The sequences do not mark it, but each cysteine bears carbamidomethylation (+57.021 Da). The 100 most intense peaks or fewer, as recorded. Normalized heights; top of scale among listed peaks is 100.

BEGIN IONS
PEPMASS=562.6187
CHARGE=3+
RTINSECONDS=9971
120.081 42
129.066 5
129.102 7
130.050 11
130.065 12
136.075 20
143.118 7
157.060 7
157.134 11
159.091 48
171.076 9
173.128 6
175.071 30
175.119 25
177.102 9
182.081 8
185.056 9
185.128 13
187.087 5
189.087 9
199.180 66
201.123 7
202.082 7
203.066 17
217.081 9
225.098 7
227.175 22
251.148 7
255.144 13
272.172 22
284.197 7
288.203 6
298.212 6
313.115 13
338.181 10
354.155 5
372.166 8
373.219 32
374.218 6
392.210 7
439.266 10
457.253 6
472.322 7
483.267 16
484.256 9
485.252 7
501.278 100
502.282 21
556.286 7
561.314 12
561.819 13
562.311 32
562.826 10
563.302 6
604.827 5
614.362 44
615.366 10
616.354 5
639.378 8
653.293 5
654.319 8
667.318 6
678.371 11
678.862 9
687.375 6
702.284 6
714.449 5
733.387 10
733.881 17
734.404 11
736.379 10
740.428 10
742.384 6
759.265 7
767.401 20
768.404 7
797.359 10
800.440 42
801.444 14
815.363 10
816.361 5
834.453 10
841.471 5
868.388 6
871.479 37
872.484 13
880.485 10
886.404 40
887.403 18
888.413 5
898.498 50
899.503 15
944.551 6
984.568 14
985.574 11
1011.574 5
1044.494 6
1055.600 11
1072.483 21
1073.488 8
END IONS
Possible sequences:
- DSQFSHLAWIQTPR (prob. 0.99)
Mods: none
Molecular formula: C76H112N22O22
Calculated mass: 1684.8322 Da
Error: +1.3 ppm
Cleavages seen: 10 of 13
Measured neutral mass: 1684.834 Da
Order taken from the database: D1-S2, Q3-F4, S5-H6
Peak annotations:
| m/z | ion |
|---|---|
| 120.081 | Imm-F |
| 157.134 | internal-LA-CO |
| 159.091 | Imm-W |
| 175.071 | a2 |
| 175.119 | y1 |
| 185.056 | b2-H2O |
| 185.128 | internal-LA |
| 203.066 | b2 |
| 225.098 | internal-SH |
| 251.148 | internal-HL |
| 255.144 | y2-NH3 |
| 272.172 | y2 |
| 313.115 | b3-H2O |
| 338.181 | internal-SHL |
| 354.155 | internal-FSH-H2O |
| 372.166 | internal-FSH |
| 373.219 | y3 |
| 374.218 | y3 M+1 |
| 392.210 | y6-NH3++ |
| 483.267 | y4-H2O |
| 484.256 | y4-NH3 |
| 485.252 | internal-FSHL |
| 501.278 | y4 |
| 502.282 | y4 M+1 |
| 604.827 | y10++ |
| 614.362 | y5 |
| 615.366 | y5 M+1 |
| 702.284 | b6 |
| 733.387 | y12-H2O++ |
| 733.881 | y12-NH3++ |
| 797.359 | b7-H2O |
| 800.440 | y6 |
| 801.444 | y6 M+1 |
| 815.363 | b7 |
| 816.361 | b7 M+1 |
| 868.388 | b8-H2O |
| 871.479 | y7 |
| 872.484 | y7 M+1 |
| 886.404 | b8 |
| 887.403 | b8 M+1 |
| 888.413 | b8 M+2 |
| 984.568 | y8 |
| 985.574 | y8 M+1 |
| 1044.494 | a9 |
| 1072.483 | b9 |
| 1073.488 | b9 M+1 |

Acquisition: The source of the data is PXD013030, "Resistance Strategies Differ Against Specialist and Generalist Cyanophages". Experimental condition: organism: Synechococcus; treatment: uninfected. Peptides were produced with trypsin as the protease. MS2 spectra: HCD, acquired on Q Exactive.